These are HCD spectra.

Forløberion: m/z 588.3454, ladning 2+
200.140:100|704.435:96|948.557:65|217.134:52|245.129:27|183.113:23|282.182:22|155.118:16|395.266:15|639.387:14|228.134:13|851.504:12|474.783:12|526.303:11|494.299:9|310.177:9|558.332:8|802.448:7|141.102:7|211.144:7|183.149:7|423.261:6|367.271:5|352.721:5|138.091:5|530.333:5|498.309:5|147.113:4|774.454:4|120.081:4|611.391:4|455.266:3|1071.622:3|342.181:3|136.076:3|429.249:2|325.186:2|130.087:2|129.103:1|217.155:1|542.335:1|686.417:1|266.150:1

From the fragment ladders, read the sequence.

The neutral mass of the precursor (m/z 588.3454, 2+) is 1174.676 Da.

Reading from the C-terminal end, the y series starts at water plus a proton (19.018):
y1 147.113: +128.095 = K
y2 310.177: +163.064 = Y
y3 423.261: +113.084 = L/I
y4 494.299: +71.038 = A
y6 704.435: +210.136 = possibly L/I + P (order not shown)
y7 851.504: +147.069 = F
y8 948.557: +97.053 = P
Subtract the last y ion from the whole peptide (MH+): 227.13 = possibly A + R, or L/I + N, or Q + V (order not shown)

b ladder from the N-terminus, baseline proton = 1.007:
b2 228.134: +227.127 = possibly A + R, or L/I + N, or Q + V (order not shown)
b3 325.186: +97.052 = P

Reading, N- to C-terminus: (227.127 Da)PF(210.136 Da)ALYK (unresolved stretches are given as masses). Any L could be I.

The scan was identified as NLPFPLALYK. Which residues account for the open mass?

The gap of 227.127 is NL, calculated 227.127.
The gap of 210.136 is PL, calculated 210.137.
Calculated mass 1174.675 Da; observed 1174.676 Da.

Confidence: 99%
Matched peaks:
  200.140 a2
  704.435 y6
  948.557 y8
  217.134 internal PF-28
  245.129 internal PF
  282.182 internal PLA
  395.266 internal PLAL
  639.387 internal PFPLAL
  228.134 b2
  851.504 y7
  474.783 y8^2+
  526.303 internal PFPLA
  494.299 y4
  310.177 y2
  558.332 internal PLALY
  211.144 internal LP
  183.149 internal LP-28
  423.261 y3
  352.721 y6^2+
  147.113 y1
  120.081 imm F
  455.266 internal LPFP
  342.181 internal PFP
  136.076 imm Y
  429.249 internal FPLA
  325.186 b3
  130.087 y1-17
  129.103 y1-18